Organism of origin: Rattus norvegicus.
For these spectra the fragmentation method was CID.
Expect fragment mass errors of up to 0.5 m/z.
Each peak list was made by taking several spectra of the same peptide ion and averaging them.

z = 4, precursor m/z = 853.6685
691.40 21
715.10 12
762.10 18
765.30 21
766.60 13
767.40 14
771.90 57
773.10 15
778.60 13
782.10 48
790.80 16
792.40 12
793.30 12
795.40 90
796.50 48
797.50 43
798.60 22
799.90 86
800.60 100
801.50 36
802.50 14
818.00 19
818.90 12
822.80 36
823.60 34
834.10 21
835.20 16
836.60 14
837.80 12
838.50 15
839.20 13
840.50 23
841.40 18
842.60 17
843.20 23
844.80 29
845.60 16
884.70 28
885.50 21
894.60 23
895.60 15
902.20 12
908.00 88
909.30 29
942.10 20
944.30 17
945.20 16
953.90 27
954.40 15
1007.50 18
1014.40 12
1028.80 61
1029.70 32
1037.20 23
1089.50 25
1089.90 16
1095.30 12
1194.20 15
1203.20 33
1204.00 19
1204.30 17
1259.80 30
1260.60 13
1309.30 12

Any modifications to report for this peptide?
None.

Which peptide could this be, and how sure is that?
  LNTPQHPPEDREDDSGVGQSSSALVPRPSPNK - 99%

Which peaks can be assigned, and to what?
* 795.40 = y7
* 908.00 = y26^3+
* 1028.80 = y29^3+
* 796.50 = y7 iso1
* 822.80 = b14^2+
* 1203.20 = b23^2+
* 1259.80 = b24^2+
* 884.70 = y18^2+
* 1037.20 = b19^2+
* 894.60 = y8
* 691.40 = b6
* 942.10 = y19^2+
* 1007.50 = y9
* 895.60 = y8 iso1
* 1309.30 = b25^2+
* 1014.40 = b9